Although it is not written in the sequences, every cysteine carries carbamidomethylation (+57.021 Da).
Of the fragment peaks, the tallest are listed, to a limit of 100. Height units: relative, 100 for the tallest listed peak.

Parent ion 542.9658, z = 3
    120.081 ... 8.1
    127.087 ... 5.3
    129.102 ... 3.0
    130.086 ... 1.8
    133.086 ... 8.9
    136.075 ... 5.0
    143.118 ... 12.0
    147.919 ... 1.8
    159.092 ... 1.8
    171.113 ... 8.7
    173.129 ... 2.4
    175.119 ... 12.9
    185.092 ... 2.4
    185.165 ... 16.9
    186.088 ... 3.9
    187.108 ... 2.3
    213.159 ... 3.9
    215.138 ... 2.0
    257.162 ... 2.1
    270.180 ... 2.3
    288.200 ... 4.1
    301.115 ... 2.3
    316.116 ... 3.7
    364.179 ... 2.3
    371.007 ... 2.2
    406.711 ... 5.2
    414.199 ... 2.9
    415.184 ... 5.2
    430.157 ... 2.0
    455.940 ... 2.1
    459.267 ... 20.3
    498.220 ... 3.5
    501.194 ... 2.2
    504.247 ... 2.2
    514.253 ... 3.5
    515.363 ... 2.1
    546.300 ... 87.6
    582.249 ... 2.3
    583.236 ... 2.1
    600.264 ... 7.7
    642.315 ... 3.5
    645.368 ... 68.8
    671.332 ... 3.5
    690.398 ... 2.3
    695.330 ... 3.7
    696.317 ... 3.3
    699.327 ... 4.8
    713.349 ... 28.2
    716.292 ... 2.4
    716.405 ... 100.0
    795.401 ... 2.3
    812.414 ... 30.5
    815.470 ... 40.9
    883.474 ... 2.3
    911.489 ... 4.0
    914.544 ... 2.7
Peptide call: VIGQDEAVVAVSNAVR - 99%
Mods: none | Molecular formula: C69H119N21O24 | Monoisotopic mass: 1625.8737 Da | Precursor error: +1.2 ppm | Bonds covered: 10 of 15 | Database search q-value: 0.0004 | Source protein: Chaperone protein ClpB (clpB, Q9HVN5) | Position in protein: 570-585 | Protein's organism: Pseudomonas aeruginosa | Measured neutral mass: 1625.876 Da
Assignments: 175.119 (y1) | 459.267 (y4) | 546.300 (y5) | 645.368 (y6) | 716.405 (y7) | 815.470 (y8) | 914.544 (y9) | 213.159 (b2) | 270.180 (b3) | 642.315 (b6) | 713.349 (b7) | 812.414 (b8) | 911.489 (b9) | 257.162 (y2-NH3) | 695.330 (b7-H2O) | 696.317 (b7-NH3) | 185.165 (a2) | 143.118 (internal IG-CO) | 171.113 (internal IG) | 186.088 (internal GQ) | 187.108 (internal VS) | 301.115 (internal GQD) | 316.116 (internal DEA) | 414.199 (internal IGQD) | 415.184 (internal DEAV) | 430.157 (internal GQDE)

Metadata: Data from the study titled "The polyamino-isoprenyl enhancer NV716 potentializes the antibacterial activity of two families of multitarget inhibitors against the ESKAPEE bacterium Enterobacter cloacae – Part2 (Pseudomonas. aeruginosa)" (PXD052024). Species sampled: Pseudomonas aeruginosa BWHPSA046. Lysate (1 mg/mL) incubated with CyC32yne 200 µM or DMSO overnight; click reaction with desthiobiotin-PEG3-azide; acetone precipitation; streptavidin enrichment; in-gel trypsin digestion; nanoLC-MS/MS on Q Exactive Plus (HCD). Experimental condition: strain: PAO1; material: total cell lysate; extract: streptavidin enrichment of desthiobiotin-clicked proteins. The sample was digested using trypsin. Instrument of acquisition: Q Exactive Plus. Where isotope peaks gave a fragment's charge, it was converted to its singly charged m/z.